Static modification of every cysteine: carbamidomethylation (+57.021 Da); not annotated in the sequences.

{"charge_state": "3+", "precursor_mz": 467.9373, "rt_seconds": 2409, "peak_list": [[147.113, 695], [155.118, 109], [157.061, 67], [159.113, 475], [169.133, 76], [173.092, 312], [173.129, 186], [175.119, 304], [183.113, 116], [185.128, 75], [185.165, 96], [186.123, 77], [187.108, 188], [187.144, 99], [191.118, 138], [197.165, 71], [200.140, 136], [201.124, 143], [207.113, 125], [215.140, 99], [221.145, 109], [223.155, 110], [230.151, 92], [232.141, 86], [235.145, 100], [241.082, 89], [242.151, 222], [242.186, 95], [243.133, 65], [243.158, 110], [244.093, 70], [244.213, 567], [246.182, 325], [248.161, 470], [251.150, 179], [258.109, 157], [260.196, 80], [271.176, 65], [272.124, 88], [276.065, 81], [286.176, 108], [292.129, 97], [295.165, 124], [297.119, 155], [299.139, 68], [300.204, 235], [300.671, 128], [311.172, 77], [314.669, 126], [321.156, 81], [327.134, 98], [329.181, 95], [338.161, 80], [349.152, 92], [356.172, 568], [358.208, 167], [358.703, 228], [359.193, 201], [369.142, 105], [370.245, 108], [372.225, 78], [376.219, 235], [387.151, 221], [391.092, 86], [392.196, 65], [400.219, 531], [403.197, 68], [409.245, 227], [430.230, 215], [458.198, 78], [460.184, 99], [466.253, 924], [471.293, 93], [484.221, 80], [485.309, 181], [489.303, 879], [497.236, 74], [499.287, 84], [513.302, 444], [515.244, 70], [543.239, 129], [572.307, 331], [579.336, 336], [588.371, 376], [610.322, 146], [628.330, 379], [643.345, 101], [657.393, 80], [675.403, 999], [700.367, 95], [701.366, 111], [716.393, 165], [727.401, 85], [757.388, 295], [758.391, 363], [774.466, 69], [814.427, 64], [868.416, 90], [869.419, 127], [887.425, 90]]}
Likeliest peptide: LKQEEVSVLQTK 99%
Molecular formula: C61H108N16O21 | Mass error: +1.8 ppm | Cleavages seen: 10 of 11 | Protein: WD domain containing protein (EHI_168370, C4M4P7)
Annotated peaks: 147.113 y1; 230.151 y2-18; 242.186 b2; 248.161 y2; 286.176 y5-17^2; 314.669 b5^2; 358.208 y3-18; 359.193 y3-17; 369.142 QEE-18 internal; 370.245 b3; 376.219 y3; 387.151 QEE internal; 471.293 y4-18; 489.303 y4; 499.287 b4; 515.244 KQEE internal; 588.371 y5; 610.322 b5-18; 628.330 b5; 657.393 y6-18; 675.403 y6; 727.401 b6; 774.466 y7; 814.427 b7
Probable second peptide in the scan: KAEAIEGGAYYVK [z=3] - 200.140 b2; 246.182 y2; 329.181 b3; 400.219 b4; 409.245 y3; 513.302 b5; 572.307 y4; 643.345 y5; 700.367 y6; 757.388 y7

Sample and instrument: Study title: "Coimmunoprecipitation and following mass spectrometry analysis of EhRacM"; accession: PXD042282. The sample derives from Entamoeba histolytica HM-1:IMSS. Sample details: strain: HM-1:IMSS; material: trophozoites; genotype: HA-EhRacM overexpression; treatment: DSP crosslinking; medium: BIS medium; extract: anti-HA co-immunoprecipitation eluate. Protease: trypsin. Acquired on Orbitrap Fusion Lumos.